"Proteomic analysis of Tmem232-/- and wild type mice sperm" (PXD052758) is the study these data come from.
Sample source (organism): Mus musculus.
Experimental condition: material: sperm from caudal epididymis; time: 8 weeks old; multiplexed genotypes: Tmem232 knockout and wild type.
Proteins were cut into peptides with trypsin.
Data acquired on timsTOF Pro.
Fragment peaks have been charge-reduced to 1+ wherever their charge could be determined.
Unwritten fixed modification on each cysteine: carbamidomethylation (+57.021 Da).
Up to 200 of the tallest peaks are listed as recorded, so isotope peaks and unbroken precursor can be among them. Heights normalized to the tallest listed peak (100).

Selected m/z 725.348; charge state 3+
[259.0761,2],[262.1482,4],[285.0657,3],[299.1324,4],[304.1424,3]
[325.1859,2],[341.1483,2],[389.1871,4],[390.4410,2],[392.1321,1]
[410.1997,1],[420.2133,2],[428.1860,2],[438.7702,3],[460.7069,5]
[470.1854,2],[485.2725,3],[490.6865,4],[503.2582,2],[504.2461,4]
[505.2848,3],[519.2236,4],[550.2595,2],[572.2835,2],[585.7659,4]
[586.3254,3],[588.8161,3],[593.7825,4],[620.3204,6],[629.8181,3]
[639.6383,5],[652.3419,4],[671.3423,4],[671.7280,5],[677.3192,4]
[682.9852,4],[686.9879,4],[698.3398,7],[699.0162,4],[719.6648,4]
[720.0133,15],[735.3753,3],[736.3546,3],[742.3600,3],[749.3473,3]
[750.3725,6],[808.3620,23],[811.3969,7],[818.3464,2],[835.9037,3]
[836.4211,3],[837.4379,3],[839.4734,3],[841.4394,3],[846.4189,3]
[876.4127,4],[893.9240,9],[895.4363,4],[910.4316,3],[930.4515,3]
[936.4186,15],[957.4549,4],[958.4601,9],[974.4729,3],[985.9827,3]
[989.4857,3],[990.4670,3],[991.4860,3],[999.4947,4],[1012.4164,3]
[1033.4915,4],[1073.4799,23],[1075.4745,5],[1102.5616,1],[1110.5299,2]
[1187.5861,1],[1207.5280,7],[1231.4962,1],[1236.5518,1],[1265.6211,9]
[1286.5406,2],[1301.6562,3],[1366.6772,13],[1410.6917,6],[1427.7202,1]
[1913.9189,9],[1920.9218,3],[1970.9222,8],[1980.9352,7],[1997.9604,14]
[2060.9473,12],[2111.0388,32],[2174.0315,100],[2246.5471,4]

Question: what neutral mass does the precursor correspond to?
The calculation (m/z − 1.00728) × 3 returns 2173.022 Da.

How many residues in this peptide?
18 residues long.

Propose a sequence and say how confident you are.
* IM[Oxidation]QDKDQLIHQMQEGTSR, probability 99%

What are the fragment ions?
| m/z | ion |
|---|---|
| 2174.0315 | precursor |
| 808.3620 | y7 |
| 1073.4799 | y9 |
| 936.4186 | y8 |
| 1366.6772 | b11 |
| 2060.9473 | y17 |
| 1913.9189 | y16 |
| 811.3969 | b7-CH4SO |
| 1410.6917 | y12-NH3 |
| 519.2236 | int(M[Oxidation]QDK) |
| 719.6648 | precursor-NH3+++ |
| 262.1482 | y2 |
| 957.4549 | y16++ |
| 593.7825 | y10++ |
| 677.3192 | y6 |
| 389.1871 | b3 |
| 485.2725 | int(KDQL) |
| 835.9037 | y14++ |
| 749.3473 | b12++ |
| 420.2133 | y4 |
| 325.1859 | b3-CH4SO |
| 1427.7202 | y12 |

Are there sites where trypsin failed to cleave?
1, C-terminal to K5.